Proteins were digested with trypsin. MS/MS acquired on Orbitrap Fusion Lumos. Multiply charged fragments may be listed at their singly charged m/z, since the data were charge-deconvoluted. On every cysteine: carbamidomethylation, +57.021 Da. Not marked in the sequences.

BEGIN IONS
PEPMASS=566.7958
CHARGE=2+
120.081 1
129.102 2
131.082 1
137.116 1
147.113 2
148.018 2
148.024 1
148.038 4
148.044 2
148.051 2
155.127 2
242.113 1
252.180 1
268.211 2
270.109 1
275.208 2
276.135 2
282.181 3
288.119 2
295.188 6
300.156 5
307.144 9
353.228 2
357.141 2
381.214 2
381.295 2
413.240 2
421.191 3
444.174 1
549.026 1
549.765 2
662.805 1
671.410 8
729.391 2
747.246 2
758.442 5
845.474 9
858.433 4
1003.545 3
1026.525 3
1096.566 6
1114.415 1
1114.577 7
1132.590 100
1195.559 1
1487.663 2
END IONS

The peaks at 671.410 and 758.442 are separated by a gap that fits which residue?
A gap of 87.032 fits serine (S), residue mass 87.032.

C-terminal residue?
Lysine (K).

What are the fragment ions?
y1 +K = 147.113, y2 +K = 275.208, y6 = 671.410, y7 +S = 758.442, y8 +S = 845.474, y10 +GT = 1003.545, b3 +[Acetyl]-SGT = 288.119, y1-H2O = 129.102, b3-H2O = 270.109, b4-H2O = 357.141, b5-H2O = 444.174, precursor = 1132.590

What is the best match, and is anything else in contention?
* [Acetyl]-SGTSSPEAVKK 99%

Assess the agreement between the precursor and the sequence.
The calculated m/z comes out at 566.7959, for an error of -0.1 ppm.